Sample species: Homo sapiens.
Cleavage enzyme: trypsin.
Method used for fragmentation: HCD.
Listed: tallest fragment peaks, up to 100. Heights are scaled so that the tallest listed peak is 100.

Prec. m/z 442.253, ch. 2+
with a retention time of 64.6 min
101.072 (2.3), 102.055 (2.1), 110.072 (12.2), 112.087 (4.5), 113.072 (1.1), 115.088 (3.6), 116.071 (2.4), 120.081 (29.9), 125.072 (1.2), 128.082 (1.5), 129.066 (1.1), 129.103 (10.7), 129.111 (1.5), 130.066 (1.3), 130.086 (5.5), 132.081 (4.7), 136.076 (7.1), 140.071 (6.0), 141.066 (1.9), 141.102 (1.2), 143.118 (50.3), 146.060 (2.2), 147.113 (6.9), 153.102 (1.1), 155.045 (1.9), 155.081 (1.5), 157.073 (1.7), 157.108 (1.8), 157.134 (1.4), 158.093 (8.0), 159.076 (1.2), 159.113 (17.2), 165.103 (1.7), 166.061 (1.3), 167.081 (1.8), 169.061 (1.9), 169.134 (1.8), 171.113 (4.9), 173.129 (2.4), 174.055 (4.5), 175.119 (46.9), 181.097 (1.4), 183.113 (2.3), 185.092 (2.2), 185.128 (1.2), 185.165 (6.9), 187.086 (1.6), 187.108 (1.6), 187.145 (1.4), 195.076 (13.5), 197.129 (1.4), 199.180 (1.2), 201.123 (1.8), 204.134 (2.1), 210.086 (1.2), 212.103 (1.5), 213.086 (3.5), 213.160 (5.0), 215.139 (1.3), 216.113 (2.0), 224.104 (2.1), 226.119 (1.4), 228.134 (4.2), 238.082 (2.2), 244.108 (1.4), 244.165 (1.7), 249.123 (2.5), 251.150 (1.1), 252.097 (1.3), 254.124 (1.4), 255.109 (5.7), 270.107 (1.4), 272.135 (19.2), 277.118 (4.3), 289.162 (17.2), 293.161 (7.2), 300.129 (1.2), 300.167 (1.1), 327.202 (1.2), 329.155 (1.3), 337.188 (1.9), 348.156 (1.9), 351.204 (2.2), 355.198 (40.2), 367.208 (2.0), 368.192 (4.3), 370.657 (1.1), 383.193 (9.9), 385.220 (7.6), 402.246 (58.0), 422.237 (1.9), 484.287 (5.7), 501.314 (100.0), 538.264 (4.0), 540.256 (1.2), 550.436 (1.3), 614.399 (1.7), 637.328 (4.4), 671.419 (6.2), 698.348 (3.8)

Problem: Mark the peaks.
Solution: 175.119 (y1 +R), 289.162 (y2 +N), 402.246 (y3 +L), 501.314 (y4 +V), 614.399 (y5 +I), 671.419 (y6 +G), 213.086 (b2 +[Gln->pyro-Glu]-QT), 270.107 (b3 +G), 383.193 (b4 +I), 157.108 (y1-H2O), 158.093 (y1-NH3), 272.135 (y2-NH3), 385.220 (y3-NH3), 484.287 (y4-NH3), 195.076 (b2-H2O), 252.097 (b3-H2O), 185.092 (a2), 355.198 (a4), 141.066 (int(TG-H2O)), 143.118 (int(GI-CO)), 159.076 (int(TG)), 171.113 (int(GI)), 185.165 (int(IV-CO)), 213.160 (int(IV)), 228.134 (int(LN)), 327.202 (int(VLN)), 101.072 (imm Q), 112.087 (imm R-NH3)

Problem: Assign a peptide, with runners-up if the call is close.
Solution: [Gln->pyro-Glu]-QTGIVLNR
Posterior probability: 0.99

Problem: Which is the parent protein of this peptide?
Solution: Splicing factor 3B subunit 2 (SF3B2, Q13435), residues 60 to 67.

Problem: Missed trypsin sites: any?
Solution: None.

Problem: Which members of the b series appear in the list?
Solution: b2, b3 and b4.

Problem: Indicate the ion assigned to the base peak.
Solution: The identity of the m/z 501.314 peak is y4: the last 4 residues (VLNR), charge 1+.